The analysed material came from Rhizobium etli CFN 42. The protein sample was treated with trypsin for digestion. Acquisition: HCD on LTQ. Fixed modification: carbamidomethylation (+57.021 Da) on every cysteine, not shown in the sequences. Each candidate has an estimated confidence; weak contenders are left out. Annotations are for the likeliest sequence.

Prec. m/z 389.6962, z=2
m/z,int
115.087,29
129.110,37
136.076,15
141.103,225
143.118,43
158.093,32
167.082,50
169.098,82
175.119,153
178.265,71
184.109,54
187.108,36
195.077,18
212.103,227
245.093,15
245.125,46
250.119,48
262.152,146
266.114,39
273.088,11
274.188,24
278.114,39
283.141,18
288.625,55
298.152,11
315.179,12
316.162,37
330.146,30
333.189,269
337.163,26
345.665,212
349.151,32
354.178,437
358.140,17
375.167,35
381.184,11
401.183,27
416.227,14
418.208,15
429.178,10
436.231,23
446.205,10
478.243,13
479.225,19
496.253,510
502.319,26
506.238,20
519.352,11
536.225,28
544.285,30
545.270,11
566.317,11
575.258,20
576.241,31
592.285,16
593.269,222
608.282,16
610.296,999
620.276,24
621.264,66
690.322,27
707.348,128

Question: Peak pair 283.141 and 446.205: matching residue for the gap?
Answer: A gap of 163.064 fits tyrosine (Y), residue mass 163.063.

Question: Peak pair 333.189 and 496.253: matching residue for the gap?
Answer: The residue mass of tyrosine (Y) is 163.063, which matches the gap of 163.064.

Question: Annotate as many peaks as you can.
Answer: 136.076 is immonium Y; 141.103 is a(2); 158.093 is y(1)-NH3; 169.098 is b(2); 175.119 is y(1); 184.109 is int(PN-CO); 212.103 is int(PN); 245.125 is y(2)-NH3; 250.119 is int(NY-CO); 262.152 is y(2); 266.114 is b(3)-NH3; 278.114 is int(NY); 283.141 is b(3); 315.179 is y(3)-H2O; 316.162 is y(3)-NH3; 333.189 is y(3); 345.665 is y(6)-NH3++; 349.151 is int(NYA); 354.178 is y(6)++; 375.167 is int(PNY); 381.184 is prec-NH3++; 418.208 is a(4); 429.178 is b(4)-NH3; 446.205 is b(4); 478.243 is y(4)-H2O; 479.225 is y(4)-NH3; 496.253 is y(4); 592.285 is y(5)-H2O; 593.269 is y(5)-NH3; 610.296 is y(5); 690.322 is y(6)-NH3; 707.348 is y(6)

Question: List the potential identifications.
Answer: APNYASR
Confidence: high

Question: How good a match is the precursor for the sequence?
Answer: The expected m/z is 389.6958, making the error +1.1 ppm.

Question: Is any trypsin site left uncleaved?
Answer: The peptide contains none.